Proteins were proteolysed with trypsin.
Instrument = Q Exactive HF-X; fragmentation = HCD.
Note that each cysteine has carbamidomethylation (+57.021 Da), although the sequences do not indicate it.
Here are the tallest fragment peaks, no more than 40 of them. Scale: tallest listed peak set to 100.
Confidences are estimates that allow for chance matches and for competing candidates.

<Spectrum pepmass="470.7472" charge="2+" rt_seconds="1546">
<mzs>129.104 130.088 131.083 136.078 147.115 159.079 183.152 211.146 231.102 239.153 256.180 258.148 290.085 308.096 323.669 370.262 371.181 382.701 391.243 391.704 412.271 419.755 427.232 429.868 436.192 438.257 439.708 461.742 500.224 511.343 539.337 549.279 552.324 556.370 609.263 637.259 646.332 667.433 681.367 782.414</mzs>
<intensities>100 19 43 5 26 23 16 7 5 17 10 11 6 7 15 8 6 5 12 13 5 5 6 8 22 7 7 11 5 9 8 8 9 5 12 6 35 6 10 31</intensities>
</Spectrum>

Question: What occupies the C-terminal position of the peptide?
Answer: K (lysine).

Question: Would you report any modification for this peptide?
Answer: No, nothing to report.

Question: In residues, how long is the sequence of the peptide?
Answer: It has 8 residues.

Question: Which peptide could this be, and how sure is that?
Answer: SATENYKK - 99%

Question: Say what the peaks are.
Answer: 129.104: y1-H2O, 131.083: a2, 782.414: y6, 147.115: y1, 159.079: b2, 130.088: y1-NH3, 461.742: prec-H2O++, 681.367: y5, 552.324: y4, 427.232: y7++, 382.701: y6-H2O++, 136.078: imm. Y

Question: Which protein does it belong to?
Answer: Helix-turn-helix transcriptional regulator (RAK27_03760, A0AAW9JW89, Carnobacterium maltaromaticum), residues 210 to 217.